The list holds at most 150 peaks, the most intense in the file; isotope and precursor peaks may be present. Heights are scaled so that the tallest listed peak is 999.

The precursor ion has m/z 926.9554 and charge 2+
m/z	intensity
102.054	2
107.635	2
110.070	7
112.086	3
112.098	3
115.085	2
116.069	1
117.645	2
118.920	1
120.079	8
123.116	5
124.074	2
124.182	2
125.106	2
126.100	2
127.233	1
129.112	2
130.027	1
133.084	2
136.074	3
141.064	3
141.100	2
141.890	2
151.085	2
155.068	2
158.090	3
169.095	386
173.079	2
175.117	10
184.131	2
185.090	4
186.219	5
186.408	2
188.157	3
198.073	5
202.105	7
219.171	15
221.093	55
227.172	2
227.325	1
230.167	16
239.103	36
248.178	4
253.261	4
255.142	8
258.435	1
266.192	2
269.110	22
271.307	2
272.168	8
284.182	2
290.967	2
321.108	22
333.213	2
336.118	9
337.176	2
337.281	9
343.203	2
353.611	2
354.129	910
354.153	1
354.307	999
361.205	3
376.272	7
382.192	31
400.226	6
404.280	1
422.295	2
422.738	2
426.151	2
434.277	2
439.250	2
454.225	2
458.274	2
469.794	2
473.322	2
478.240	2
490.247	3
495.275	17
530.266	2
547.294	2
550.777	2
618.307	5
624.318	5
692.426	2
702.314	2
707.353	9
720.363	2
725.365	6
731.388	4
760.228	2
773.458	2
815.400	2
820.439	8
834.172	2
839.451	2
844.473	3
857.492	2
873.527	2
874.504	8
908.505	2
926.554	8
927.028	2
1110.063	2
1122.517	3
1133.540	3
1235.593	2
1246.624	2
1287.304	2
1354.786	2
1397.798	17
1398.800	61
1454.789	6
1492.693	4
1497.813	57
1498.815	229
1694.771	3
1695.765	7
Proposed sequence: [TMT6plex]-MEQLIC[Carbamidomethyl]ELEATMR (confidence 60%)
What each peak is: imm E at 102.05, imm R-NH3 at 112.09, imm R at 129.11, y1-NH3 at 158.09, y1 at 175.12, a1 at 333.21, b1 at 361.21, y4 at 478.24, b2 at 490.25, b3 at 618.31, y6 at 720.36, b4 at 731.39, b5 at 844.47, y9 at 1122.52, b7 at 1133.54, y10 at 1235.59, b8 at 1246.62, y12 at 1492.69

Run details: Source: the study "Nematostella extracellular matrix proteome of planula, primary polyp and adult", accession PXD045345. Sample from Nematostella vectensis. The sample: material: decellularized mesoglea (extracellular matrix). Digestion enzyme: trypsin. Mass spectrometer used: Q Exactive.